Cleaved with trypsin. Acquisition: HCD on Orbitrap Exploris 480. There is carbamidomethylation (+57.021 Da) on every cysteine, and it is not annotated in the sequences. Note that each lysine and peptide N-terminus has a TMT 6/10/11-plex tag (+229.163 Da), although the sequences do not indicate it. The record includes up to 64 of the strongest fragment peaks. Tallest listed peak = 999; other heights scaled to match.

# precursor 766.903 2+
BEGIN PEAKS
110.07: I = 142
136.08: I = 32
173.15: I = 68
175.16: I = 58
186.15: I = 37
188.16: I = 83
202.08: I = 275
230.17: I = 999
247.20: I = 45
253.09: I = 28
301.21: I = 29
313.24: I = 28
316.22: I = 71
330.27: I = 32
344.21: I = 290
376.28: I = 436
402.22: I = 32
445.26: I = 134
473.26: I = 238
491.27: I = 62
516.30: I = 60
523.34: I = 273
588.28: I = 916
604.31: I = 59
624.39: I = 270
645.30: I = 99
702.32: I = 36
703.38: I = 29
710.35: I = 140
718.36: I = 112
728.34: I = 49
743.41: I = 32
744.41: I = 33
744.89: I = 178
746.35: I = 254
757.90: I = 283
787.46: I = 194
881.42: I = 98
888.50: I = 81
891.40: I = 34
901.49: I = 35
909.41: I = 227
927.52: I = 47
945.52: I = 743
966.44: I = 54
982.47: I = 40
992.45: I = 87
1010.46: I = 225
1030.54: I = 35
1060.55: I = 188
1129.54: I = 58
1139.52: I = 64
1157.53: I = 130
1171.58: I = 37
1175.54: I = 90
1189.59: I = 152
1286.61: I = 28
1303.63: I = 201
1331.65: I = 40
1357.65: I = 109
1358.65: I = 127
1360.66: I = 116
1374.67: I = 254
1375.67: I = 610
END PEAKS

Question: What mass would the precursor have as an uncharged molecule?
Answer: A neutral mass of 1531.791 Da follows from (m/z − 1.00728) × 2.

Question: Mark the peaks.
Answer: [(376.28, "y(1)"), (523.34, "y(2)"), (624.39, "y(3)"), (787.46, "y(4)"), (888.50, "y(5)"), (945.52, "y(6)"), (1060.55, "y(7)"), (1189.59, "y(8)"), (344.21, "b(1)"), (473.26, "b(2)"), (588.28, "b(3)"), (645.30, "b(4)"), (746.35, "b(5)"), (909.41, "b(6)"), (1010.46, "b(7)"), (1157.53, "b(8)"), (927.52, "y(6)-H2O"), (1171.58, "y(8)-H2O"), (728.34, "b(5)-H2O"), (891.40, "b(6)-H2O"), (992.45, "b(7)-H2O"), (1139.52, "b(8)-H2O"), (316.22, "a(1)"), (445.26, "a(2)"), (718.36, "a(5)"), (881.42, "a(6)"), (982.47, "a(7)"), (1129.54, "a(8)"), (757.90, "precursor-H2O++"), (136.08, "immonium Y"), (230.17, "intact tag")]

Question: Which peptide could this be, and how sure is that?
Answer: NEDGTYTFK
Probability correct: 0.99

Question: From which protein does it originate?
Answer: 4-alpha-glucanotransferase (EU348_19770, A0A411DSE1, Chryseobacterium indologenes), residues 600 to 608.